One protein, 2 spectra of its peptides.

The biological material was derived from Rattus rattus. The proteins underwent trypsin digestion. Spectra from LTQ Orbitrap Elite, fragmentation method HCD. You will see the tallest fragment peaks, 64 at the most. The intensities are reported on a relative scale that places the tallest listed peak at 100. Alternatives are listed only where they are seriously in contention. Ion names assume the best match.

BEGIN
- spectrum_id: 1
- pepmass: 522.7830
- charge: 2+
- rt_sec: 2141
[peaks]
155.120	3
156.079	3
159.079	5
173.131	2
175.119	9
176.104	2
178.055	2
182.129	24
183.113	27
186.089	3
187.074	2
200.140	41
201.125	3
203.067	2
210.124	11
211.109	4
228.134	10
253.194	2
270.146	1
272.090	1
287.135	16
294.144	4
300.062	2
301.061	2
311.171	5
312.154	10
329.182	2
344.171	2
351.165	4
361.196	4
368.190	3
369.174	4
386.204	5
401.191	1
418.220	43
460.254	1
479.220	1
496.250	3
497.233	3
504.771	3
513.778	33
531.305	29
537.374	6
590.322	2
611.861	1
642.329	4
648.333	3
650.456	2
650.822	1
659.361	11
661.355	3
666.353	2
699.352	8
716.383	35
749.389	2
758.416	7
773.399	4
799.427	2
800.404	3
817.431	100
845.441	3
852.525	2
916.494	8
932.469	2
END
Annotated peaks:
| m/z | ion |
|---|---|
| 175.119 | y1 |
| 183.113 | internal VT-H2O |
| 186.089 | internal GQ |
| 200.140 | a2 |
| 201.125 | internal VT |
| 210.124 | b2-H2O |
| 211.109 | b2-NH3 |
| 228.134 | b2 |
| 287.135 | internal TGQ |
| 311.171 | b3-H2O |
| 312.154 | b3-NH3 |
| 329.182 | b3 |
| 344.171 | y2-NH3 |
| 361.196 | y2 |
| 368.190 | b4-H2O |
| 369.174 | b4-NH3 |
| 386.204 | b4 |
| 401.191 | y3-NH3 |
| 418.220 | y3 |
| 496.250 | b5-H2O |
| 497.233 | b5-NH3 |
| 513.778 | prec-H2O 2+ |
| 531.305 | y4 |
| 642.329 | y5-NH3 |
| 659.361 | y5 |
| 666.353 | b7-H2O |
| 699.352 | y6-NH3 |
| 716.383 | y6 |
| 799.427 | y7-H2O |
| 800.404 | y7-NH3 |
| 817.431 | y7 |
| 916.494 | y8 |
ID: QVTGQIGWR
Probability correct: 99%

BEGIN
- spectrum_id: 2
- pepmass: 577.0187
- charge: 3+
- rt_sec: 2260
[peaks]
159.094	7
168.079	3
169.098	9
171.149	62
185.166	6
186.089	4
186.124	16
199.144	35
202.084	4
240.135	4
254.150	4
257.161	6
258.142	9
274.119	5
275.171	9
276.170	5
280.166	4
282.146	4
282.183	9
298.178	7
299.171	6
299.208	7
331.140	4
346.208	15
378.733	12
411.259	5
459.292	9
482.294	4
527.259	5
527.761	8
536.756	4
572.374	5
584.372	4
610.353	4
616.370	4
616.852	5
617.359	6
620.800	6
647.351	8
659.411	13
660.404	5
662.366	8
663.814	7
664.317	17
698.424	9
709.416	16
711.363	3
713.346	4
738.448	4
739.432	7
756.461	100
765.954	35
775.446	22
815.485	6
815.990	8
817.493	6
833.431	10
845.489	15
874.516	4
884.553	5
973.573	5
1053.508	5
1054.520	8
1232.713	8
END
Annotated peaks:
| m/z | ion |
|---|---|
| 171.149 | a2 |
| 199.144 | b2 |
| 202.084 | internal SN |
| 257.161 | y2-H2O |
| 258.142 | y2-NH3 |
| 275.171 | y2 |
| 276.170 | internal FK |
| 280.166 | internal PSL-H2O |
| 298.178 | internal PSL |
| 299.208 | internal IK[Carbamidomethyl] |
| 346.208 | y3 |
| 378.733 | y7 2+ |
| 411.259 | internal PSLL |
| 459.292 | y4 |
| 482.294 | internal PSLLA |
| 572.374 | y5 |
| 584.372 | b5 |
| 610.353 | internal PSLLAQ |
| 616.852 | y11 2+ |
| 659.411 | y6 |
| 698.424 | b6 |
| 709.416 | y12 2+ |
| 738.448 | y7-H2O |
| 739.432 | y7-NH3 |
| 756.461 | y7 |
| 765.954 | y13 2+ |
| 815.485 | y14 2+ |
| 815.990 | y14 2+ isotope |
| 817.493 | a7 |
| 845.489 | b7 |
| 884.553 | y8 |
| 973.573 | b8 |
| 1232.713 | y11 |
ID: VVIK[Carbamidomethyl]SNFKPSLLAQK
Probability correct: 90%

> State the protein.
AP-2 complex subunit mu (Ap2m1, P84092, Rattus norvegicus).

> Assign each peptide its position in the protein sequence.
QVTGQIGWR (154-162), VVIKSNFKPSLLAQK (305-319).

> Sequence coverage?
24 of 435 residues, which is 6%.